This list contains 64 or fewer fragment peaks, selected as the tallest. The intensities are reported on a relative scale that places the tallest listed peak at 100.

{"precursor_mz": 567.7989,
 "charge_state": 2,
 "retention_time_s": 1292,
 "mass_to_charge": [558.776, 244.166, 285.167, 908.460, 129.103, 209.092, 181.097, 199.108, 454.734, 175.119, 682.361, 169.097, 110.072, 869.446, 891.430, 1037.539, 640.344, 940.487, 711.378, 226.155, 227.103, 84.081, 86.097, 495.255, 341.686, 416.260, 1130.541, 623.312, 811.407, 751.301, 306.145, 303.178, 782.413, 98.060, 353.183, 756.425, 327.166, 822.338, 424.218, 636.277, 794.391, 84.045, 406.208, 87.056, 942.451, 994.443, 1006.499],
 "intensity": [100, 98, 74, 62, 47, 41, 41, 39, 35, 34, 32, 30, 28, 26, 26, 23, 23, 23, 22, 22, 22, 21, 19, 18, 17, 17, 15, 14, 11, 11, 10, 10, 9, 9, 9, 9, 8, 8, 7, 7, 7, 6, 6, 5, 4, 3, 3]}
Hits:
- PPASAAAGPGNPK | 0.99
Formula: C49H79N15O16
Precursor error: +0.3 ppm
Matched intensity: 37%
Backbone bonds with an ion: 8 of 12
Organism: Mus musculus
Precursor neutral mass: 1133.583 Da
Specificity: one end was not made by the enzyme
Order not fixed by the main ion series: A7-G8, P9-N11, P12-K13
Peak assignments: y(2) = 244.166, y(1)-H2O = 129.103, y(10) = 869.446, b(11) = 891.430, y(12) = 1037.539, y(7) = 640.344, y(11) = 940.487, y(8) = 711.378, y(2)-H2O = 226.155, imm(K-NH3) = 84.081, b(6) = 495.255, b(8) = 623.312, y(9) = 782.413, b(4) = 353.183, internal PASA = 327.166, b(5) = 424.218, b(5)-H2O = 406.208, imm(N) = 87.056

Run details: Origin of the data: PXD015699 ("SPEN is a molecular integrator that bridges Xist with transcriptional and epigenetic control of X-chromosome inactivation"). Organism: Mus musculus. The sample: material: nuclear extract; extract: GFP-trap immunoprecipitate. Enzyme: trypsin. The peptide ions were fragmented by HCD; the mass spectrometer was Q Exactive HF-X.